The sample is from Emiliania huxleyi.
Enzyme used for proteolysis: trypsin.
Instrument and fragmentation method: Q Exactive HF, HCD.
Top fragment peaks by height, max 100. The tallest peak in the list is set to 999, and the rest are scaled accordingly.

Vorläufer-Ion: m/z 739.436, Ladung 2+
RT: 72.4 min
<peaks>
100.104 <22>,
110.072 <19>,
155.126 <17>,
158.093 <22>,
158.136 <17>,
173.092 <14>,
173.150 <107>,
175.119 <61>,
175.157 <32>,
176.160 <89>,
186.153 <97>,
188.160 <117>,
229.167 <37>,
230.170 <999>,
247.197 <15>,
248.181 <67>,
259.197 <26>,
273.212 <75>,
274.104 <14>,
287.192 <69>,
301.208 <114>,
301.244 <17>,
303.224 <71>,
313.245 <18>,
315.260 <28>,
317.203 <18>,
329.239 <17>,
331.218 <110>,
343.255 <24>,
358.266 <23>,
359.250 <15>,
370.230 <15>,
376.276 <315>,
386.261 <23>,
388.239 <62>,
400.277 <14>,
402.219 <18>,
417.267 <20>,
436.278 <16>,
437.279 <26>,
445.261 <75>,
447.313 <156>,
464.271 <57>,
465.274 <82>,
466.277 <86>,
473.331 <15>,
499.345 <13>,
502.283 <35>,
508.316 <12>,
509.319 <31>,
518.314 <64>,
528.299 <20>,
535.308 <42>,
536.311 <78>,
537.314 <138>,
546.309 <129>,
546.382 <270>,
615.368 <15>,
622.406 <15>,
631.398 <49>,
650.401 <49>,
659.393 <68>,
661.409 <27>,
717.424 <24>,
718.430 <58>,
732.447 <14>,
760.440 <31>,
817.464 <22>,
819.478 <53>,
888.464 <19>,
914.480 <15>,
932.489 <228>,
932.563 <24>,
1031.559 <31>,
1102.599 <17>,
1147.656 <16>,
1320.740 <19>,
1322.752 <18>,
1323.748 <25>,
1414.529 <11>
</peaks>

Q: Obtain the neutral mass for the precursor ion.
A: The expression (m/z − 1.00728) × 2 evaluates to 1476.857 Da.

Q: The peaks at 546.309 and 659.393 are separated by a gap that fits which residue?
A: Subtraction gives 113.084, which matches the residue mass of leucine or isoleucine (L/I) (113.084).

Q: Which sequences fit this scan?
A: [TMT6plex]-TGGTLTGDVAK[TMT6plex] 99%

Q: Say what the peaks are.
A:
- cleaved tag, 230.170
- y1, 376.276
- y3, 546.382
- b8, 932.489
- y2, 447.313
- b4, 546.309
- b1, 331.218
- b3, 445.261
- a1, 303.224
- b5, 659.393
- a4, 518.314
- b2, 388.239
- y5, 718.430
- y6, 819.478
- a5, 631.398
- b9, 1031.559
- b6, 760.440
- y4, 661.409
- y7, 932.563
- y1-H2O, 358.266
- b7, 817.464
- a3, 417.267
- b4-H2O, 528.299
- b10, 1102.599
- y10, 1147.656
- b8-H2O, 914.480
- b2-H2O, 370.230
- y1-NH3, 359.250
- a6, 732.447
- TGD internal, 274.104

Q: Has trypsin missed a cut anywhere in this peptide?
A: Missed cleavages: none.

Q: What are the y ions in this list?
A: y1, y2, y3, y4, y5, y6, y7 and y10.

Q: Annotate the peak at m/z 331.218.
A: Assignment for m/z 331.218: b1, i.e. the first residue (T), charge 1+.

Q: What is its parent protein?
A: Uncharacterized protein (EMIHUDRAFT_435359, R1CPK2), residues 125 to 135.